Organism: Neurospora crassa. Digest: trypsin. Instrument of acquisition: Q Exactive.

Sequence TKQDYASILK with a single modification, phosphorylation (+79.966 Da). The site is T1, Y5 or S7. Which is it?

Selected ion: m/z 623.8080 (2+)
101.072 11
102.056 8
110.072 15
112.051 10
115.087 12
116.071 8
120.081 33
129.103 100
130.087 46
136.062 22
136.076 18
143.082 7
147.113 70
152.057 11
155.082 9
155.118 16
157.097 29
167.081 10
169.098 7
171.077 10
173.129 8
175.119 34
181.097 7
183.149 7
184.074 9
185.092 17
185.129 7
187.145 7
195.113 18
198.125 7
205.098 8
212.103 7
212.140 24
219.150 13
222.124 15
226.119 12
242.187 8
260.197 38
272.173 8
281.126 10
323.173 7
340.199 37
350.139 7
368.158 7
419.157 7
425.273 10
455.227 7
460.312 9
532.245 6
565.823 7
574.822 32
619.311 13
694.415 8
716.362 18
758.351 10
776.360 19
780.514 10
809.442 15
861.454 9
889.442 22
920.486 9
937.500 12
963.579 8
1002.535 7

T[Phospho]KQDYASILK, with T1 as the site. The modification must be on T1, not on Y5, to fit y6 at 694.415, y7 at 809.442 and y8 at 937.500. ion(s): y4 at 460.312, y7 at 809.442 and y8 at 937.500 | fits: T1 | does not fit: S7.

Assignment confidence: near certain, 99%
Explained peaks:
101.072 → immonium Q
129.103 → y1-18
130.087 → y1-17
136.076 → immonium Y
147.113 → y1
212.140 → b2-98
242.187 → y2-18
260.197 → y2
340.199 → b3-98
455.227 → b4-98
460.312 → y4
574.822 → parent-98^2
694.415 → y6
776.360 → b7-98
809.442 → y7
889.442 → b8-98
937.500 → y8
1002.535 → b9-98